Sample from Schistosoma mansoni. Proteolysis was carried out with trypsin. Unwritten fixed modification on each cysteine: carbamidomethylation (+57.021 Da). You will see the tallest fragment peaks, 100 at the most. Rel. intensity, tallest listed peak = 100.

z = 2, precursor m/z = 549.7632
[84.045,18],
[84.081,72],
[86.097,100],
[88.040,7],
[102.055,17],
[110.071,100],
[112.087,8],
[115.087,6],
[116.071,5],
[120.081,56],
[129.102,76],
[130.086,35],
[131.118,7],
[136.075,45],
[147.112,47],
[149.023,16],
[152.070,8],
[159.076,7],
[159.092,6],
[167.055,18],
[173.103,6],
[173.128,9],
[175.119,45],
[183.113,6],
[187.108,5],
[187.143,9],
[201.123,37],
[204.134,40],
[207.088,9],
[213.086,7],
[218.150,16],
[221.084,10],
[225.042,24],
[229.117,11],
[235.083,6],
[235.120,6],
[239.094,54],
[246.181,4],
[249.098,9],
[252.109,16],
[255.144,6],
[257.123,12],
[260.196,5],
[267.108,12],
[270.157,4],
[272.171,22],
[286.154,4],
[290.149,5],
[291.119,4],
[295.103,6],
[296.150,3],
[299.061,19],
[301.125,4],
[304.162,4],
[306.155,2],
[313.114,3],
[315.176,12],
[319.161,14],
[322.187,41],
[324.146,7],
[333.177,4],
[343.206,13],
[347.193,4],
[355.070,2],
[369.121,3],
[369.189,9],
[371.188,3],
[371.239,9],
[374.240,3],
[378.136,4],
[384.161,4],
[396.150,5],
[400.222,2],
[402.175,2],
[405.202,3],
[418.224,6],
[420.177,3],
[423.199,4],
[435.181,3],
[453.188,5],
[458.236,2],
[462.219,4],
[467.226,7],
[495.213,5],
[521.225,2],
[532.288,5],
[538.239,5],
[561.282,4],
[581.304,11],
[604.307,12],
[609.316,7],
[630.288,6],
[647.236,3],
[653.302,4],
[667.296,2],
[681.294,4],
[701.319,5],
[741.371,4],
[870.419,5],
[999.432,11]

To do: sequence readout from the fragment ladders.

The precursor m/z of 549.7632 at charge 2+ translates to a neutral mass of 1097.512 Da.

With water plus a proton (19.018) as the starting point, the y ladder from the C-terminus reads:
y1 147.112: +128.094 = K
y2 204.134: +57.022 = G
y3 319.161: +115.027 = D
y4 418.224: +99.063 = V
y5 604.307: +186.083 = W
y6 741.371: +137.064 = H
y7 870.419: +129.048 = E
Spacing between the final y ion and MH+: 228.10 = a gap consistent with D + L/I, or E + V, or M + P, or N + N

b ladder, starting at 1.007 for a proton, read from the N-terminus:
b2 229.117: +228.110 = a gap consistent with D + L/I, or E + V, or M + P
b4 495.213: +266.096 = a gap consistent with E + H
b5 681.294: +186.081 = W

The steps fix <228.110>EHWVDGK, where a mass stands for residues that they leave open.

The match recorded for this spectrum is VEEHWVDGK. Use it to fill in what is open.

VE weighs 228.111, for the gap of 228.110.
Peptide mass: 1097.514 Da (calculated).

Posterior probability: 99%
What each peak is: 84.05 = imm(E-H2O), 84.08 = imm(K-NH3), 88.04 = imm(D), 102.06 = imm(E), 110.07 = imm(H), 129.10 = y1-H2O, 130.09 = y1-NH3, 147.11 = y1, 159.09 = imm(W), 187.11 = y2-NH3, 201.12 = a2, 204.13 = y2, 229.12 = b2, 319.16 = y3, 371.19 = y6^2+, 396.15 = EEH internal, 400.22 = y4-H2O, 418.22 = y4, 453.19 = EHW internal, 467.23 = a4, 495.21 = b4, 538.24 = HWVD internal, 604.31 = y5, 653.30 = a5, 681.29 = b5, 741.37 = y6, 870.42 = y7